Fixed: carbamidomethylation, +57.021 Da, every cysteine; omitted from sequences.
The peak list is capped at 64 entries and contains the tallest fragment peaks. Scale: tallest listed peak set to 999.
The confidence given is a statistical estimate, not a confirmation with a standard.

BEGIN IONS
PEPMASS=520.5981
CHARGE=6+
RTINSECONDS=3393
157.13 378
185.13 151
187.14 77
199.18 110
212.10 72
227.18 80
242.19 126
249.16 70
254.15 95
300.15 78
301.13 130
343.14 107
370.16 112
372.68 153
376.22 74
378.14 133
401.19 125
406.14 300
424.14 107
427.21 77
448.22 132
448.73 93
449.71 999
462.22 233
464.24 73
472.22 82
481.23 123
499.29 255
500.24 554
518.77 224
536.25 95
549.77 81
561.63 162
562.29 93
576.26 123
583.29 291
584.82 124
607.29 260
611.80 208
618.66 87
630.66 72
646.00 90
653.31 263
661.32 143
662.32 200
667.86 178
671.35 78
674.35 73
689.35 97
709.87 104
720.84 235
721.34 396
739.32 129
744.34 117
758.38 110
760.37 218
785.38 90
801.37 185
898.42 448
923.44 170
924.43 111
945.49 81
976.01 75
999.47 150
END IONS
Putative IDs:
1. ALSDHHVYLEGTLLKPN[+0.9840]MVTPGHACTQK [95%]
Molecular formula: C136H216N38O42S2 | Neutral mass: 3117.545 Da | Order not shown by the fragments: A1-L2, S3-H6, P16-N17, T26-K28
Peak labels:
| m/z | ion |
|---|---|
| 449.71 | y8++ |
| 500.24 | y9++ |
| 898.42 | y8 |
| 721.34 | y13++ |
| 157.13 | a2 |
| 583.29 | b10++ |
| 653.31 | b12-H2O++ |
| 607.29 | y5 |
| 462.22 | b8++ |
| 518.77 | b9++ |
| 760.37 | b7 |
| 611.80 | b11++ |
| 662.32 | b12++ |
| 801.37 | y7 |
| 923.44 | b8 |
| 561.63 | y15+++ |
| 372.68 | y6++ |
| 185.13 | b2 |
| 999.47 | y9 |
| 661.32 | b6 |
| 242.19 | int(LK) |
| 401.19 | y7++ |
| 481.23 | y13+++ |
| 744.34 | y6 |
| 199.18 | int(LL-CO) |
| 709.87 | b13-H2O++ |
| 254.15 | b3-H2O |
| 536.25 | y4 |
| 785.38 | y14++ |
| 472.22 | int(KPN[+0.9840]M) |
| 549.77 | y10++ |
| 945.49 | b17++ |
| 227.18 | int(LL) |
| 300.15 | y8+++ |
| 376.22 | y3 |
| 674.35 | b18+++ |
| 630.66 | b17+++ |

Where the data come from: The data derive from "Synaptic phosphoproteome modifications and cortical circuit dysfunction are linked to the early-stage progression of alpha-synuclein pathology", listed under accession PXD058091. Sample from Mus musculus. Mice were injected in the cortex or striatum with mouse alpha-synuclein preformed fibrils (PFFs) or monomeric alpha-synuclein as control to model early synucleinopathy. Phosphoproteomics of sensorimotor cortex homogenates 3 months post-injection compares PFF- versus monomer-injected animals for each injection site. Conditions of this sample: strain: C57; material: sensorimotor cortex homogenate; treatment: alpha-synuclein preformed fibrils; time: 3 months post-injection; extract: phosphopeptide enrichment (PolyMAC). The protease here was trypsin. Data were collected with HCD fragmentation on Orbitrap Fusion Lumos.